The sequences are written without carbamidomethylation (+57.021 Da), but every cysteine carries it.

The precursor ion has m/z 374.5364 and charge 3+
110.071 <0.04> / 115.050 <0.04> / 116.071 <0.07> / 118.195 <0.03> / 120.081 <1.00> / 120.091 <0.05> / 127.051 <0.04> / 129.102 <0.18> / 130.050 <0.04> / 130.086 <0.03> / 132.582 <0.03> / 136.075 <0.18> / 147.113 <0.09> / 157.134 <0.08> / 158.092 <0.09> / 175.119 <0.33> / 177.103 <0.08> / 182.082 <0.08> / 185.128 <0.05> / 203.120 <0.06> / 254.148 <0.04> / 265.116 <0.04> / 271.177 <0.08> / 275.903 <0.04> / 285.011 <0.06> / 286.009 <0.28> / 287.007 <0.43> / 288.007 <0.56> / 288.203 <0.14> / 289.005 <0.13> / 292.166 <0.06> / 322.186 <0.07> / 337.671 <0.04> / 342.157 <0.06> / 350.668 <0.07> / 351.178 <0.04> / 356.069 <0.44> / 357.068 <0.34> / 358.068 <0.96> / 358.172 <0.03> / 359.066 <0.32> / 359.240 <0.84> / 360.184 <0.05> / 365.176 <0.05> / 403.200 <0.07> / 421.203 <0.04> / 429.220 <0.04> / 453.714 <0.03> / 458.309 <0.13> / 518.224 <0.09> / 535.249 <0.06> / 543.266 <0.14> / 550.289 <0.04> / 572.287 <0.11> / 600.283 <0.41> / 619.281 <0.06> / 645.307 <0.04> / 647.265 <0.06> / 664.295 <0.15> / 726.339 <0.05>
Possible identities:
* KYENEVALR - near certain, 99%
Mods: none
Chemical formula: C49H80N14O16
Calculated mass: 1120.5877 Da
Precursor mass error: -0.3 ppm
Explained intensity: 25%
Backbone bonds with an ion: 7 of 8
Precursor neutral mass: 1120.587 Da
Cleavage: one end was not made by the enzyme
Residues the ladder does not order: K1-Y2
What each peak is:
136.075,immonium Y
158.092,y1-NH3+
175.119,y1+
271.177,y2-NH3+
288.203,y2+
292.166,b2+
359.240,y3+
403.200,b3-H2O+
421.203,b3+
458.309,y4+
518.224,b4-NH3+
535.249,b4+
647.265,b5-NH3+
664.295,b5+

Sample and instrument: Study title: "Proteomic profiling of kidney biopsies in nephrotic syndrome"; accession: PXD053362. Sampled organism(s): Homo sapiens. Recorded for this sample: material: laser-microdissected kidney biopsy tissue (FFPE); clinical group: idiopathic nephrotic syndrome. Cleavage enzyme: trypsin. The instrument was Orbitrap Exploris 480, and the fragmentation method was HCD.